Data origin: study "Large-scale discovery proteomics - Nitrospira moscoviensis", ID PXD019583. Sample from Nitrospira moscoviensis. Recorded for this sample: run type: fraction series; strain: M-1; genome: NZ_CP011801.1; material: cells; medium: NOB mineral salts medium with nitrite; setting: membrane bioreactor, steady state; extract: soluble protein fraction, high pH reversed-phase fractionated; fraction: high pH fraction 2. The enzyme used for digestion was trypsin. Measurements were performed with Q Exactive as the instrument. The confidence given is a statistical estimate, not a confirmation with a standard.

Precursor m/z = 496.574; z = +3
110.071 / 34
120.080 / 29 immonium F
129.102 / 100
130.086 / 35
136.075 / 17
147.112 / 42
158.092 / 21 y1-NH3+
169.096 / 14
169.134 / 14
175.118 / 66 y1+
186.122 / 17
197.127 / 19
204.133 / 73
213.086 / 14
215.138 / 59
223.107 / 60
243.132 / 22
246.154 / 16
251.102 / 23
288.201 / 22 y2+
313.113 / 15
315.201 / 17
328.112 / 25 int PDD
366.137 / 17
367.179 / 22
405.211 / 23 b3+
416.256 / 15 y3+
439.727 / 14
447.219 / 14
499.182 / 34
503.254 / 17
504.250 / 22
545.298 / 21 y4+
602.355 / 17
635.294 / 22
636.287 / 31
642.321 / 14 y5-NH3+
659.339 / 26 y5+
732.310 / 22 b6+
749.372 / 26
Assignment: KEFPDDPNEQLR
Probability: 0.99
Other candidates: none close
Chemical formula: C64H98N18O23; Matched intensity: 26%; Backbone bonds with an ion: 7 of 11; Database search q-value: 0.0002; From protein: Pyruvate, phosphate dikinase (ppdK, A0A0K2GF53); Species: Nitrospira moscoviensis